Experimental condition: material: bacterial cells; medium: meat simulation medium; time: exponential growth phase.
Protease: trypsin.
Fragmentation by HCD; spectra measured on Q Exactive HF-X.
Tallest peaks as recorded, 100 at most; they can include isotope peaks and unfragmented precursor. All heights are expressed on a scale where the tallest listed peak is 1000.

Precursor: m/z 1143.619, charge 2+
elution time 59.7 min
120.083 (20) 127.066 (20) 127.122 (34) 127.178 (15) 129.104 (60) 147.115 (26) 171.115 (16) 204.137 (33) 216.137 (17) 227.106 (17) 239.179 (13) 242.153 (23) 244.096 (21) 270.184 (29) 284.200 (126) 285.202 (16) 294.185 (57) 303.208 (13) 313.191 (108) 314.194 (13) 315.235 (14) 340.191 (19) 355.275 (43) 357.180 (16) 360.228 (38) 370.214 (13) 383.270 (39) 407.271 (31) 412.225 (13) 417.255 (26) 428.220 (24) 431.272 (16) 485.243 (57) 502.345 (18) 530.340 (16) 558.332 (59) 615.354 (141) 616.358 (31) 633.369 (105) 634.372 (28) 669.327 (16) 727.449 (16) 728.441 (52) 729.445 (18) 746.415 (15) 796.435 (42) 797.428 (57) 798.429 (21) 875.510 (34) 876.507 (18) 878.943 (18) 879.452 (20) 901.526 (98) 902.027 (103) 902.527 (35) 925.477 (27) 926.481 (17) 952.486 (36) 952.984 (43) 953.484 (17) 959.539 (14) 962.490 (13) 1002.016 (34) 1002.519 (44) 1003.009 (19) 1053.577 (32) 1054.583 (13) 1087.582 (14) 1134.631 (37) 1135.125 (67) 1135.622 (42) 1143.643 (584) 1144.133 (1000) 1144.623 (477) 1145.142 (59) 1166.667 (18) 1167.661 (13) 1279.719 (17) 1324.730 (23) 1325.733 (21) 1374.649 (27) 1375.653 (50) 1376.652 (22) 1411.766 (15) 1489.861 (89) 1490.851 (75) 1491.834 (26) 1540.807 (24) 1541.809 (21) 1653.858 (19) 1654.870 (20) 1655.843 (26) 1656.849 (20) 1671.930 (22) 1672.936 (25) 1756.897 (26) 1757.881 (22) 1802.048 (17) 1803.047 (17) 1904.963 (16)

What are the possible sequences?
LGIVFTDTDSALKEYPELFK, probability 99%

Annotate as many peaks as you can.
147.115 (y1), 294.185 (y2), 407.271 (y3), 633.369 (y5), 796.435 (y6), 925.477 (y7), 1053.577 (y8), 1166.667 (y9), 1324.730 (y11), 1540.807 (y13), 1655.843 (y14), 1756.897 (y15), 878.943 (y15(2+)), 952.486 (y16(2+)), 1002.016 (y17(2+)), 171.115 (b2), 284.200 (b3), 383.270 (b4), 530.340 (b5), 746.415 (b7), 962.490 (b9), 1653.858 (b15), 129.104 (y1-H2O), 615.354 (y5-H2O), 355.275 (a4), 502.345 (a5), 270.184 (internal GIV), 340.191 (internal PEL), 417.255 (internal GIVF), 120.083 (F immonium), 285.202 (b3+i), 616.358 (y5-H2O+i), 634.372 (y5+i), 879.452 (y15(2+)+i), 926.481 (y7+i), 952.984 (y16(2+)+i), 953.484 (y16(2+)+2i), 1002.519 (y17(2+)+i), 1054.583 (y8+i), 1167.661 (y9+i), 1325.733 (y11+i), 1541.809 (y13+i), 1654.870 (b15+i), 1656.849 (y14+i)
Probable co-eluting peptide: AGLQDPSKPLGSFLFLGPTGVGK (2+, m/z 1143.64): 204.137 (y2), 242.153 (b3), 303.208 (y3), 360.228 (y4), 370.214 (b4), 485.243 (b5), 558.332 (y6), 669.327 (b7), 728.441 (y8), 797.428 (b8), 875.510 (y9), 1279.719 (y13), 1489.861 (y15), 1671.930 (b16), 1802.048 (y18)